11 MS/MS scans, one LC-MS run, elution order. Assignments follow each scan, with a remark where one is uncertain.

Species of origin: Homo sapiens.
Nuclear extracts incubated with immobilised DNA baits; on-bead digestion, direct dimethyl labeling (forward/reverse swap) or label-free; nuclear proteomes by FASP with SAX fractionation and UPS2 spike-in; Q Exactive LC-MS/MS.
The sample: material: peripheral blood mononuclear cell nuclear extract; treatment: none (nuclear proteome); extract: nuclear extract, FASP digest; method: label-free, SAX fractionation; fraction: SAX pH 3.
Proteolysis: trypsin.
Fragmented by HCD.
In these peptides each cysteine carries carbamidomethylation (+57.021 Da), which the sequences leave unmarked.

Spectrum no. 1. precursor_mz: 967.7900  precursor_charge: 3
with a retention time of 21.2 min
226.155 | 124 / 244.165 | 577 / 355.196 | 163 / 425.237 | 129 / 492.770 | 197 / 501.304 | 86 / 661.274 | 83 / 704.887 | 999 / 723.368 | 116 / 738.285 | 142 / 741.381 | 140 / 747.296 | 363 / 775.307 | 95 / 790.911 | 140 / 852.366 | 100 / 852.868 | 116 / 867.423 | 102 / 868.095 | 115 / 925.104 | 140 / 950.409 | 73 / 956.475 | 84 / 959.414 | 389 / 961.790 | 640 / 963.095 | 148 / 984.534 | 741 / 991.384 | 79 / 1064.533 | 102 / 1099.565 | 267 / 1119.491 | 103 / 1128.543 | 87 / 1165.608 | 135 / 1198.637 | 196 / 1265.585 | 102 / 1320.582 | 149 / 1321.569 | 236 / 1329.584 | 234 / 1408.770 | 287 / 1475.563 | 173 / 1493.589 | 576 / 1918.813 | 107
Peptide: EGDSEKESEKSDGDPIVDPEKEKEPK
Probability correct: 0.90
Other candidates: none found
Assigned peaks: 704.887 y12++; 984.534 y8; 961.790 precursor-H2O+++; 244.165 y2; 1493.589 b14; 959.414 b18++; 747.296 b14++; 1408.770 y12; 1099.565 y9; 1329.584 b24++; 492.770 y8++; 1198.637 y10; 1475.563 b14-H2O; 355.196 y3-H2O; 1320.582 b24-H2O++; 738.285 b14-H2O++; 741.381 internal-PEKEKE; 790.911 y14++; 425.237 internal-DPIV; 226.155 y2-H2O; 852.868 b16++ isotope; 1119.491 b10; 867.423 y23+++; 852.366 b16++; 775.307 b7; 1128.543 y20++; 501.304 y4; 661.274 b12++; 991.384 b9; 950.409 b18-H2O++

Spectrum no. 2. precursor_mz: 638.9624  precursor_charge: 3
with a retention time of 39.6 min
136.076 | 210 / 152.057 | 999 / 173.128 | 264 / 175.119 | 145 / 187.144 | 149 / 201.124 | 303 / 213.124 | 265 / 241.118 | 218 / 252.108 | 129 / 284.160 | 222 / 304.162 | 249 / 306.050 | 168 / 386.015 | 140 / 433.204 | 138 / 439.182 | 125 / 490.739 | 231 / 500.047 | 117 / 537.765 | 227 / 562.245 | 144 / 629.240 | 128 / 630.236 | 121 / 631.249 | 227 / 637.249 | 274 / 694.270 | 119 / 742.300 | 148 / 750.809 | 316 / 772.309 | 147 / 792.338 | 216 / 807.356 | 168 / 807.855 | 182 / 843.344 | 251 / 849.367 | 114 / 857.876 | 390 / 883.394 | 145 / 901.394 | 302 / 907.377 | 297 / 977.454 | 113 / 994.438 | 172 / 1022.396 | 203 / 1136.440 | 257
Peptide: LSTLLNHNN(deam)DTEEEER
Probability correct: 0.90
Other candidates: LSTLLNHN(deam)NDTEEEER, probability 0.05
The fragments leave the site open.
Assigned peaks under the best match: 857.876 y14++; 750.809 y12++; 201.124 b2; 901.394 y15++; 907.377 y7; 637.249 y10++; 173.128 a2; 1136.440 y9; 304.162 y2; 284.160 b3-H2O; 792.338 y6; 1022.396 y8; 807.855 y13++ isotope; 807.356 y13++; 742.300 y12-NH3++; 175.119 y1; 562.245 y4; 433.204 y3; 252.108 internal-NH; 694.270 y11++; 849.367 y14-NH3++

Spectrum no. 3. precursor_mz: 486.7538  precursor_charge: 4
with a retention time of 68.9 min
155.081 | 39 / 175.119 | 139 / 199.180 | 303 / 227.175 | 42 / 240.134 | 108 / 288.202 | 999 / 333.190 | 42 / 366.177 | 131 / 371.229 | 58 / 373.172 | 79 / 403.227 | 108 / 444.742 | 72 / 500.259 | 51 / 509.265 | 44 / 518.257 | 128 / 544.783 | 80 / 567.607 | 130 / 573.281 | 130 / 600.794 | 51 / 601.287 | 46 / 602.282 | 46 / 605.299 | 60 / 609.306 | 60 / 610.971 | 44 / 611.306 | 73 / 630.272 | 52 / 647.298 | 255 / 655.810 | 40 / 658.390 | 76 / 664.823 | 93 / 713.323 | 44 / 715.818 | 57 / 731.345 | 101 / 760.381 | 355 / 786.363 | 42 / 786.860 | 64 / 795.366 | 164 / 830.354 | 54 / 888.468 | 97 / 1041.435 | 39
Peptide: LIKEDQEAEKLEDDIR
Probability correct: 0.99
Other candidates: none found
Assigned peaks: 288.202 y2; 760.381 y6; 199.180 a2; 647.298 y5; 795.366 y13++; 175.119 y1; 573.281 y14+++; 518.257 y4; 403.227 y3; 888.468 y7; 664.823 y11-NH3++; 544.783 y9++; 373.172 internal-KED; 611.306 y15+++ isotope; 444.742 y7++; 786.860 y13-NH3++; 609.306 y10++; 371.229 internal-IKE; 630.272 y5-NH3; 600.794 y10-NH3++; 500.259 y8-H2O++; 509.265 y8++; 610.971 y15+++; 227.175 b2; 786.363 y13-H2O++

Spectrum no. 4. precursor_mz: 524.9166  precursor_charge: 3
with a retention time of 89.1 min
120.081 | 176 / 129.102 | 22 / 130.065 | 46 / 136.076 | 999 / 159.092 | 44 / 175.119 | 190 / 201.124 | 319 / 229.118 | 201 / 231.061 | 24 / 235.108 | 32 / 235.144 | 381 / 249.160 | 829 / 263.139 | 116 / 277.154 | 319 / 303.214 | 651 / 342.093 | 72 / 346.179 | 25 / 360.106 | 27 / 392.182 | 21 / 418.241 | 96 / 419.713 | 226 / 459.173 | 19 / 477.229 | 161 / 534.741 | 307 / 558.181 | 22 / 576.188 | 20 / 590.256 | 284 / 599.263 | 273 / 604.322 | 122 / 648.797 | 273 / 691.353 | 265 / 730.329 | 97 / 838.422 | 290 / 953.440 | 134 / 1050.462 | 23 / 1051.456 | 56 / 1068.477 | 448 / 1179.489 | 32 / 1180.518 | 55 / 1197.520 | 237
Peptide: IYVEN(deam)DFSWDKR
Probability correct: 0.99
Other candidates: none found
Assigned peaks: 136.076 imm(Y); 249.160 a2; 303.214 y2; 1068.477 y8; 235.144 internal-YV-CO; 201.124 internal-VE-CO; 277.154 b2; 534.741 y8++; 838.422 y6; 590.256 y9-H2O++; 599.263 y9++; 648.797 y10++; 691.353 y5; 1197.520 y9; 419.713 y6++; 229.118 internal-VE; 175.119 y1; 120.081 imm(F); 477.229 y7++; 953.440 y7; 604.322 y4; 263.139 internal-YV; 730.329 y11++; 418.241 y3; 342.093 internal-EN(deam)D-H2O; 1051.456 y8-NH3; 159.092 imm(W); 235.108 internal-FS; 360.106 internal-EN(deam)D; 346.179 y5++; 231.061 internal-N(deam)D; 1050.462 y8-H2O; 392.182 internal-YVE; 459.173 internal-VEN(deam)D

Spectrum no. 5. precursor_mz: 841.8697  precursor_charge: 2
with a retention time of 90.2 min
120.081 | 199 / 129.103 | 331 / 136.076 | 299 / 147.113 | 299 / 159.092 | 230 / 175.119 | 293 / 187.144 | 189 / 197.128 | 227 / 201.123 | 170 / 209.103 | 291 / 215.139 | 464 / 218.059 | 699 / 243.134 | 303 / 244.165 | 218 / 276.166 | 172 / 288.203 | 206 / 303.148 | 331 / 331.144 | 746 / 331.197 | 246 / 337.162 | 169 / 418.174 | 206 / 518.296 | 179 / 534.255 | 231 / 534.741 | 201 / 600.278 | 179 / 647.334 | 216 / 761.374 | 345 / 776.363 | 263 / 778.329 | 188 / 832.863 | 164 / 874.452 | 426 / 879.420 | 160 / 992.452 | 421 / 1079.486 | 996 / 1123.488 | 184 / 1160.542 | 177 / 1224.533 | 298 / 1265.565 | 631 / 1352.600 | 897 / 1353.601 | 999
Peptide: CGISWSSEEIEETR
Probability correct: 0.99
Other candidates: none found
Assigned peaks: 1353.601 y11 isotope; 1079.486 y9; 1352.600 y11; 331.144 b3; 218.059 b2; 1265.565 y10; 215.139 internal-EI-CO; 992.452 y8; 303.148 a3; 243.134 internal-EI; 175.119 y1; 534.255 y4; 159.092 imm(W); 647.334 y5; 418.174 b4; 276.166 y2; 201.123 internal-IS; 832.863 precursor-H2O++

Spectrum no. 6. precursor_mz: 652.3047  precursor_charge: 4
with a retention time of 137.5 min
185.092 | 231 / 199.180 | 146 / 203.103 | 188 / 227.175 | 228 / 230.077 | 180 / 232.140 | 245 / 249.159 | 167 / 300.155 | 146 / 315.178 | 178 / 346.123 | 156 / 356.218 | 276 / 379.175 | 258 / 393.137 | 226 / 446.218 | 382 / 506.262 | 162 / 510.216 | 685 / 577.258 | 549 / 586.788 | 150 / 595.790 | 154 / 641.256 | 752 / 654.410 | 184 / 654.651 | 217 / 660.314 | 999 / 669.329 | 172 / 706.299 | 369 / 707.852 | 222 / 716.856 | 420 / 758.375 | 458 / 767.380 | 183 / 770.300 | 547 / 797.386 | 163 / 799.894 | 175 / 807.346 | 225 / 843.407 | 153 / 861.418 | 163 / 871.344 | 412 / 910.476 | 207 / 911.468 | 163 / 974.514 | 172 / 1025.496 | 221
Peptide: EGLLHSSHISEELTTTTEMMM(ox)GR
Probability correct: 0.95
Other candidates: none found
Assigned peaks: 660.314 b12++; 641.256 y5; 510.216 y4; 577.258 y5-CH4SO; 770.300 y6; 758.375 b14-H2O++; 716.856 b13++; 871.344 y7; 446.218 y4-CH4SO; 706.299 y6-CH4SO; 379.175 y3; 232.140 y2; 185.092 internal-TT-H2O; 227.175 internal-LL; 807.346 y7-CH4SO; 707.852 b13-H2O++; 203.103 internal-TT; 767.380 b14++; 315.178 y3-CH4SO; 861.418 b8; 346.123 internal-SEE; 595.790 b11++; 843.407 b8-H2O; 586.788 b11-H2O++; 300.155 b3; 199.180 internal-LL-CO

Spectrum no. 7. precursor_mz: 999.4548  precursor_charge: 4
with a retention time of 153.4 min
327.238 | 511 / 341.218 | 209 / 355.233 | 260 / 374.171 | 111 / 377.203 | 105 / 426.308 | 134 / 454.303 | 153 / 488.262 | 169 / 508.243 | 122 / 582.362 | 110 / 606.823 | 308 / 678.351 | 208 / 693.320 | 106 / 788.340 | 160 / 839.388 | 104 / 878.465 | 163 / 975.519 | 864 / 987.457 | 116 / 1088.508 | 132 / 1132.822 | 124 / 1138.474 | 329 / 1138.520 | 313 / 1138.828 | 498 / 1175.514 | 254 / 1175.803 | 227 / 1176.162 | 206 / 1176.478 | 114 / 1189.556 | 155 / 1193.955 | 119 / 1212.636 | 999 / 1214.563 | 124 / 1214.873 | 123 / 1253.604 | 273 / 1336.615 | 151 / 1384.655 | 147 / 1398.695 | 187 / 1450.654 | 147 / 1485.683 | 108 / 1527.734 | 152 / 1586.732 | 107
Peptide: LAGIVQPNDGQCHVGSDN(deam)HYSASTTMDYPSLGLMTEK
Probability correct: 0.35
Other candidates: LAGIVQPN(deam)DGQCHVGSDNHYSASTTMDYPSLGLMTEK, probability 0.35; LAGIVQPNDGQ(deam)CHVGSDNHYSASTTMDYPSLGLMTEK, probability 0.15
The fragments leave the site open.
Assigned peaks under the best match: 975.519 y9; 327.238 a4; 1138.474 y31+++; 1253.604 b12; 355.233 b4; 341.218 internal-IVQ; 678.351 y6; 488.262 y9++; 878.465 y8; 454.303 b5; 1384.655 y12; 426.308 a5; 508.243 y4; 582.362 b6; 1485.683 y13; 1586.732 y14; 377.203 y3

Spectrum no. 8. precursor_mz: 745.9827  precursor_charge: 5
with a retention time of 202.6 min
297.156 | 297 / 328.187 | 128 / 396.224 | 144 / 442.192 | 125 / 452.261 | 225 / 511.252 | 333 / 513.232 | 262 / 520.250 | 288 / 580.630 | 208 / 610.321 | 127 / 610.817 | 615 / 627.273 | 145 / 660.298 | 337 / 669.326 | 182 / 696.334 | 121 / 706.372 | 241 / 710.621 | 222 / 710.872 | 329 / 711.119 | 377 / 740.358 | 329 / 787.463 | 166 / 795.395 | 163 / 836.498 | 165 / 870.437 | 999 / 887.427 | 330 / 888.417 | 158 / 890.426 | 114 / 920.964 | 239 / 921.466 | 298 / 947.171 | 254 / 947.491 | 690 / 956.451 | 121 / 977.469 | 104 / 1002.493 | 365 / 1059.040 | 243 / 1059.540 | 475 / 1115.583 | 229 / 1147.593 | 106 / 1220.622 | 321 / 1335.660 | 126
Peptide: INPSAGEAFPQAVDVLLYTPGHLDPAEKVEDAHPK
Probability correct: 0.90
Other candidates: none found
Assigned peaks: 870.437 y16++; 610.817 y11++; 1059.540 y19++ isotope; 1002.493 y18++; 511.252 internal-PQAVD; 887.427 b9; 740.358 b8; 1220.622 y11; 921.466 y17++ isotope; 297.156 internal-PQA; 520.250 internal-PGHLD; 513.232 internal-PSAGEA; 947.171 y26+++; 1059.040 y19++; 706.372 y19+++; 920.964 y17++; 1115.583 y20++; 452.261 y4; 580.630 y16+++; 669.326 b7; 795.395 y7; 396.224 internal-PQAV; 328.187 internal-DVL; 610.321 internal-PQAVDV; 1335.660 y12; 442.192 internal-PSAGE; 696.334 y6

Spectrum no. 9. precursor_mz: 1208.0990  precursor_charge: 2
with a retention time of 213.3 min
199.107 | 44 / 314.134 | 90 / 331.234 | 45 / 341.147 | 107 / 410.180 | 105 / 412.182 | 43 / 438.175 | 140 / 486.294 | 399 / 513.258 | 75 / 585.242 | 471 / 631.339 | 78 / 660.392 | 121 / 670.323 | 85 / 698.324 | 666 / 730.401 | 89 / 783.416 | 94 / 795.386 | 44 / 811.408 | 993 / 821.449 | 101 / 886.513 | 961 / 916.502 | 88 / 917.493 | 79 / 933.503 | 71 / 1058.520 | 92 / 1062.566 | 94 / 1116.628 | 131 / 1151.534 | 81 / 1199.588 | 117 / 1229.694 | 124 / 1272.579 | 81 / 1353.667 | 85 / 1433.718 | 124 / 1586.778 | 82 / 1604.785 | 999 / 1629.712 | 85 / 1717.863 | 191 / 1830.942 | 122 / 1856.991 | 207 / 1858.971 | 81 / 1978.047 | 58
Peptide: N(deam)GQHFIIPQMADSSLDLSELAK
Probability correct: 0.65
Other candidates: NGQ(deam)HFIIPQMADSSLDLSELAK, probability 0.25
The fragments leave the site open.
Assigned peaks under the best match: 1604.785 y15; 811.408 b7; 698.324 b6; 585.242 b5; 1717.863 y16; 438.175 b4; 1830.942 y17; 660.392 y6; 1199.588 precursor-NH3++; 410.180 a4; 1062.566 y10; 783.416 a7; 1586.778 y15-H2O; 331.234 y3

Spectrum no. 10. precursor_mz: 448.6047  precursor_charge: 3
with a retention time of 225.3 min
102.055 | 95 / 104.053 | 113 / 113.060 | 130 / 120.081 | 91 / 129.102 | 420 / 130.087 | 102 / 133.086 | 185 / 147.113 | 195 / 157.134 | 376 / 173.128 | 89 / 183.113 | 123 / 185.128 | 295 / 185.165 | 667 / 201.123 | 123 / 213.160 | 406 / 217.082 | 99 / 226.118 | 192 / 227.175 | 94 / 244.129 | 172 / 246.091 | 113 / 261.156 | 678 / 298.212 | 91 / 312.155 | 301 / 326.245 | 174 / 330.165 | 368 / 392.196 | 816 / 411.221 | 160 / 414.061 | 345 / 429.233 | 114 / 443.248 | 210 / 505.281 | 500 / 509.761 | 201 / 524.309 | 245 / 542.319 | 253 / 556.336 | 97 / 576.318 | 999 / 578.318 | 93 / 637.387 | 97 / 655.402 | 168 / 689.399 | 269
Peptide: LVLSELLAIMNK
Probability correct: 0.99
Other candidates: none found
Assigned peaks: 576.318 y5; 392.196 y3; 261.156 y2; 185.165 a2; 505.281 y4; 129.102 y1-H2O; 213.160 b2; 157.134 internal-LA-CO; 330.165 internal-LSE; 312.155 internal-LSE-H2O; 185.128 internal-LA; 689.399 y6; 542.319 b5; 524.309 b5-H2O; 443.248 internal-LSEL; 147.113 y1; 326.245 b3; 244.129 y2-NH3; 655.402 b6; 183.113 internal-LS-H2O; 201.123 internal-LS; 429.233 internal-VLSE; 104.053 imm(M); 246.091 internal-MN; 130.087 y1-NH3; 217.082 internal-SE; 637.387 b6-H2O; 102.055 imm(E); 227.175 internal-LL; 298.212 internal-LLA; 173.128 internal-LS-CO

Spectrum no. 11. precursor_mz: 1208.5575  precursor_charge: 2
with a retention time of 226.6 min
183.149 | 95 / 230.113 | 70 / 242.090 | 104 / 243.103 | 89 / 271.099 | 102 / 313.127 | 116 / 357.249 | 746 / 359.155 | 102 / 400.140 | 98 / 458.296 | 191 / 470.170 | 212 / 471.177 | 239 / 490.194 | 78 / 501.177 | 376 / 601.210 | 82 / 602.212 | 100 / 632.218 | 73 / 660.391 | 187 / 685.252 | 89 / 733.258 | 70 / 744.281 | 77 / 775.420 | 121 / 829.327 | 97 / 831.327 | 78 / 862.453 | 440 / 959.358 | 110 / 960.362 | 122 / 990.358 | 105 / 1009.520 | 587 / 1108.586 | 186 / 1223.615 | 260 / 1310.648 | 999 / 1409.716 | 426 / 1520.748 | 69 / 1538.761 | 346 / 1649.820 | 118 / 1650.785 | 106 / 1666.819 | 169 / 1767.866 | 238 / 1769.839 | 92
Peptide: (ac)-MQEAM(ox)TQEVSDVFSDTTTPIK
Probability correct: 0.80
Other candidates: (ac)-M(ox)QEAMTQEVSDVFSDTTTPIK, probability 0.10
The fragments leave the site open.
Assigned peaks under the best match: 1310.648 y12; 357.249 y3; 1009.520 y9; 862.453 y8; 1409.716 y13; 1538.761 y14; 1223.615 y11; 1767.866 y16; 458.296 y4; 660.391 y6; 1108.586 y10; 1666.819 y15; 775.420 y7; 990.358 b8-NH3; 359.155 internal-TQE; 733.258 b6-NH3; 230.113 internal-TQ; 1520.748 y14-H2O